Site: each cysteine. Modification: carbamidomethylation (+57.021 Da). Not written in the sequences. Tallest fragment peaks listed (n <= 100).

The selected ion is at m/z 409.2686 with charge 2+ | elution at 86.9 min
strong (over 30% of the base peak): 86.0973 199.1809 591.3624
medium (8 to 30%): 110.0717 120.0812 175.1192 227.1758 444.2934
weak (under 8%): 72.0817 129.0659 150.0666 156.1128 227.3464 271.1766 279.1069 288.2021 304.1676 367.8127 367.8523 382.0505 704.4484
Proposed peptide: LLFGVLR [0.30] / IIFGVIR [0.30] / LIFGVLR [0.30]
Identified fragments for the first candidate: y1 +R at 175.12 | y2 +L at 288.20 | y4 +GV at 444.29 | y5 +F at 591.36 | y6 +L at 704.45 | b2 +LL at 227.18 | y2-NH3 at 271.18 | a2 at 199.18 | internal FGV at 304.17 | imm. V at 72.08 | imm. L/I at 86.10 | imm. F at 120.08

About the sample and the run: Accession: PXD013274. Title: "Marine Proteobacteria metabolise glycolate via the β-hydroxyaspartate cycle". The sample is from Paracoccus denitrificans PD1222. The protease here was trypsin. Acquired on Q Exactive.